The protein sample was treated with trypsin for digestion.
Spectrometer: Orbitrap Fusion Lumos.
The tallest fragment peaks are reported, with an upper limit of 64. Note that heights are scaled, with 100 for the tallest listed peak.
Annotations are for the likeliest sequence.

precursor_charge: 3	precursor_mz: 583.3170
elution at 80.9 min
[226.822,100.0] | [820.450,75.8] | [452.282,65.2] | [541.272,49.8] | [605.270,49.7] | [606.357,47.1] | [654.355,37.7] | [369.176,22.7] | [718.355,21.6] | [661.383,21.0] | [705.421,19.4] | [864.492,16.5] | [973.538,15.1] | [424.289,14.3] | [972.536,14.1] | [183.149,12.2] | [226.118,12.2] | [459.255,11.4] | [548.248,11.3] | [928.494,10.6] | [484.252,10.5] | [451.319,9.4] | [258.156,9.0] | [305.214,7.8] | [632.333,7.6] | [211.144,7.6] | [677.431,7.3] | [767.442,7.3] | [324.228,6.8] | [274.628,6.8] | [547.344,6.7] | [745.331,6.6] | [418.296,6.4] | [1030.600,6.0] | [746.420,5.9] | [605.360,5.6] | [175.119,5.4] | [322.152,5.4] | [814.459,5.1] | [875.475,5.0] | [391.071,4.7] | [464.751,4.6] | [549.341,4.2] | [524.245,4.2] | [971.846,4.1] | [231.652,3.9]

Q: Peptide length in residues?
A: The peptide has 13 residues.

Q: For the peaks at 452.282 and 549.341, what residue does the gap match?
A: The distance between the peaks is 97.059, which fits the residue mass of proline (P), 97.053.

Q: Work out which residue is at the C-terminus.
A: R, arginine.

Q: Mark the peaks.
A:
* 175.119 = y1 +R
* 322.152 = y2 +M[+15.9949]
* 548.248 = y4 +PE
* 274.628 = y4++
* 605.270 = y5 +G
* 718.355 = y6 +L
* 928.494 = y8 +PL
* 464.751 = y8++
* 452.282 = b1 +[+304.2071]-F
* 549.341 = b2 +P
* 606.357 = b3 +G
* 705.421 = b4 +V
* 820.450 = b5 +D
* 1030.600 = b7 +PL
* 258.156 = y2-CH4SO
* 484.252 = y4-CH4SO
* 541.272 = y5-CH4SO
* 654.355 = y6-CH4SO
* 767.442 = y7-CH4SO
* 864.492 = y8-CH4SO
* 424.289 = a1
* 677.431 = a4
* 183.149 = internal PL-CO
* 211.144 = internal PL
* 324.228 = internal PLL
* 369.176 = internal PGVD
* 305.214 = cleaved tag

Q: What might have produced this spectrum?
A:
1) [+304.2071]-FPGVDPLLGPEM[+15.9949]R (prob. 0.99)

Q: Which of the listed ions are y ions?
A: y1, y2, y4, y5, y6 and y8.

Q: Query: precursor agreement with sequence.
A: Theoretical m/z = 583.3173, thus error = -0.4 ppm.

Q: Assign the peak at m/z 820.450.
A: mz=820.450; ion=b5; description=the first 5 residues (FPGVD), charge 1+